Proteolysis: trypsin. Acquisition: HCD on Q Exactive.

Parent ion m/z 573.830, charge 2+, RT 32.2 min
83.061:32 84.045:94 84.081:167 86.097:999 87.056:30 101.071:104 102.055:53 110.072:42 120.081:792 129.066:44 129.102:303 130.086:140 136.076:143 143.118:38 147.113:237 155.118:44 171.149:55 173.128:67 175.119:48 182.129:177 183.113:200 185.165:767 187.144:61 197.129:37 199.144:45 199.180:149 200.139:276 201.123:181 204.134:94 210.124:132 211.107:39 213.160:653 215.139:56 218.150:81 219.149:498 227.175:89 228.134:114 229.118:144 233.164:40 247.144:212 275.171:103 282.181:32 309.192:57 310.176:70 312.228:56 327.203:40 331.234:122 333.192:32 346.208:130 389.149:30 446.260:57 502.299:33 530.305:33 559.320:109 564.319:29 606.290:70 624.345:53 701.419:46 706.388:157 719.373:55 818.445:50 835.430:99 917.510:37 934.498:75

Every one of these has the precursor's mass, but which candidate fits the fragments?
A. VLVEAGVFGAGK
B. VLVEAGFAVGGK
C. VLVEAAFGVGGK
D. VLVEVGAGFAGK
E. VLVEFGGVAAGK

VLVEFGGVAAGK, option E. b and y ions with a match: 8 for A, 7 for B, 8 for C, 8 for D and 11 for E.

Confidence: 99%
Fragment annotation: 84.045 Imm-E-H2O, 84.081 Imm-K-NH3, 86.097 Imm-L/I, 101.071 int. AG-CO, 102.055 Imm-E, 120.081 Imm-F, 129.066 int. AG, 129.102 y1-H2O, 130.086 y1-NH3, 147.113 y1, 185.165 a2, 201.123 int. VE-CO, 204.134 y2, 211.107 int. VE-H2O, 213.160 b2, 228.134 int. GVA, 229.118 int. VE, 275.171 y3, 312.228 b3, 346.208 y4, 502.299 y6, 559.320 y7, 706.388 y8, 835.430 y9, 934.498 y10